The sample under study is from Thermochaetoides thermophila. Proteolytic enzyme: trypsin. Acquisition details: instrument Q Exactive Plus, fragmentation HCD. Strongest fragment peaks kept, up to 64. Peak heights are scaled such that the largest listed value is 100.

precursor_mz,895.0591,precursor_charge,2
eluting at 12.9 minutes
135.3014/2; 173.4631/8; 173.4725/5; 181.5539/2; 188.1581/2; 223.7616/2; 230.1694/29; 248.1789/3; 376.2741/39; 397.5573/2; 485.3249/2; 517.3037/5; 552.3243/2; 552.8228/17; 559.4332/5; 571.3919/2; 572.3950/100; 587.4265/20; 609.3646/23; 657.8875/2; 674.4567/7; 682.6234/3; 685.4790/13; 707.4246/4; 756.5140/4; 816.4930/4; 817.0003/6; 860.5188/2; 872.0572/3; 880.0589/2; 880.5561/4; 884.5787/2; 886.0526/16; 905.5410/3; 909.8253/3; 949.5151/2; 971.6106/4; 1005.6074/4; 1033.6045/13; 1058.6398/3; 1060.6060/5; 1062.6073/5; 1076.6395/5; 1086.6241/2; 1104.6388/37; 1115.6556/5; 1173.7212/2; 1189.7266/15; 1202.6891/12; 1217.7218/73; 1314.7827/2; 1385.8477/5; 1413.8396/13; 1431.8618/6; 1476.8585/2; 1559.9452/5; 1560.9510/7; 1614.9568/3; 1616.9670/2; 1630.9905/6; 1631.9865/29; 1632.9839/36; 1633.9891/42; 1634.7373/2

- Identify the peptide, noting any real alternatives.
  [TMT6plex]-K[TMT6plex]SGSSQALPVK[TMT6plex] (confidence 0.99)

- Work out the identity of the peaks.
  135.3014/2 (?); 173.4631/8 (?); 173.4725/5 (?); 181.5539/2 (?); 188.1581/2 (?); 223.7616/2 (?); 230.1694/29 (intact tag); 248.1789/3 (?); 376.2741/39 (y1); 397.5573/2 (?); 485.3249/2 (?); 517.3037/5 (b6 2+); 552.3243/2 (?); 552.8228/17 (b7 2+); 559.4332/5 (a1); 571.3919/2 (?); 572.3950/100 (y3); 587.4265/20 (b1); 609.3646/23 (b8 2+); 657.8875/2 (b9 2+); 674.4567/7 (b2); 682.6234/3 (?); 685.4790/13 (y4); 707.4246/4 (b10 2+); 756.5140/4 (y5); 816.4930/4 (?); 817.0003/6 (?); 860.5188/2 (?); 872.0572/3 (?); 880.0589/2 (?); 880.5561/4 (?); 884.5787/2 (y6); 886.0526/16 (parent-H2O 2+); 905.5410/3 (b5); 909.8253/3 (?); 949.5151/2 (?); 971.6106/4 (y7); 1005.6074/4 (a6); 1033.6045/13 (b6); 1058.6398/3 (y8); 1060.6060/5 (?); 1062.6073/5 (?); 1076.6395/5 (a7); 1086.6241/2 (b7-H2O); 1104.6388/37 (b7); 1115.6556/5 (y9); 1173.7212/2 (?); 1189.7266/15 (a8); 1202.6891/12 (y10); 1217.7218/73 (b8); 1314.7827/2 (b9); 1385.8477/5 (a10); 1413.8396/13 (b10); 1431.8618/6 (?); 1476.8585/2 (?); 1559.9452/5 (?); 1560.9510/7 (?); 1614.9568/3 (?); 1616.9670/2 (?); 1630.9905/6 (?); 1631.9865/29 (?); 1632.9839/36 (?); 1633.9891/42 (?); 1634.7373/2 (?)

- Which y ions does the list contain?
  y1, y3, y4, y5, y6, y7, y8, y9 and y10.